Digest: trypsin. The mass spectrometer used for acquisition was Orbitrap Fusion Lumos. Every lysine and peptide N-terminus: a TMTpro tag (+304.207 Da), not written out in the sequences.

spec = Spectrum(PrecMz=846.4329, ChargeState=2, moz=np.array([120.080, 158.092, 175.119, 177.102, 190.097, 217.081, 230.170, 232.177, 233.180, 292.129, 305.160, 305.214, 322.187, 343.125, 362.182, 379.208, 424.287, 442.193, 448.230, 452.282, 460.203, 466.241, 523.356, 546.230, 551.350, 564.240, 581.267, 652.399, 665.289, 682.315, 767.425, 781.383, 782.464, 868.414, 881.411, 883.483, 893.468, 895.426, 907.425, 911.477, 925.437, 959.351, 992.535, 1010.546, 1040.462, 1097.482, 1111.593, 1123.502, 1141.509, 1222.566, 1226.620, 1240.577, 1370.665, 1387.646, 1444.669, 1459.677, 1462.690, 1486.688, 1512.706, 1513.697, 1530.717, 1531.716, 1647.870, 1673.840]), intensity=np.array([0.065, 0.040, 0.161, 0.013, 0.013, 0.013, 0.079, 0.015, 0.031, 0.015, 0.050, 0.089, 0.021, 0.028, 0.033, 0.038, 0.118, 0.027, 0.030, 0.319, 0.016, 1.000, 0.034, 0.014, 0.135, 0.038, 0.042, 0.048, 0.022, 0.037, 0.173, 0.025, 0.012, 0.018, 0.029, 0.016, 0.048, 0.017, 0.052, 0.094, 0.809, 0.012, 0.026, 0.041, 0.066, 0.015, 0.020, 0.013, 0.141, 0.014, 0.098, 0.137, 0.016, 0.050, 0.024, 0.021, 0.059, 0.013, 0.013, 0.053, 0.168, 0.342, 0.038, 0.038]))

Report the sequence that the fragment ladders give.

Precursor neutral mass is 1690.851 Da (m/z 846.4329, charge state 2+).

y series, C-terminal end first, starting from the mass of water plus a proton (19.018):
y1 175.119: +156.101 = R
y2 322.187: +147.068 = F
y3 379.208: +57.021 = G
y4 466.241: +87.033 = S
y5 581.267: +115.026 = D
y6 682.315: +101.048 = T
y7 781.383: +99.068 = V
y8 868.414: +87.031 = S
y9 925.437: +57.023 = G
y10 1040.462: +115.025 = D
y11 1141.509: +101.047 = T
y12 1240.577: +99.068 = V
Taking the last y ion from MH+ leaves 451.28 = F with the terminal +304.21

The b ladder begins at 1.007 (a proton) and is read from the N-terminus:
b1 452.282: +451.275 = F with the terminal +304.21
b2 551.350: +99.068 = V
b3 652.399: +101.049 = T
b4 767.425: +115.026 = D
b6 911.477: +144.052 = possibly G + S
b7 1010.546: +99.069 = V
b8 1111.593: +101.047 = T
b9 1226.620: +115.027 = D
b11 1370.665: +144.045 = possibly G + S
Last b -> MH+ - H2O (whole peptide): 303.18 = possibly F + R

Sequence matched: FVTDGSVTDSGFR (theoretical mass 1690.849 Da).

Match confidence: 0.99
Explained peaks: 120.080 imm. F, 158.092 y1-17, 175.119 y1, 217.081 TD internal, 292.129 SGF internal, 305.160 y2-17, 305.214 intact tag, 322.187 y2, 362.182 y3-17, 379.208 y3, 424.287 a1, 448.230 y4-18, 452.282 b1, 466.241 y4, 523.356 a2, 551.350 b2, 564.240 y5-17, 581.267 y5, 652.399 b3, 665.289 y6-17, 682.315 y6, 767.425 b4, 781.383 y7, 868.414 y8, 883.483 a6, 893.468 b6-18, 907.425 y9-18, 911.477 b6, 925.437 y9, 992.535 b7-18, 1010.546 b7, 1040.462 y10, 1111.593 b8, 1123.502 y11-18, 1141.509 y11, 1222.566 y12-18, 1226.620 b9, 1240.577 y12, 1370.665 b11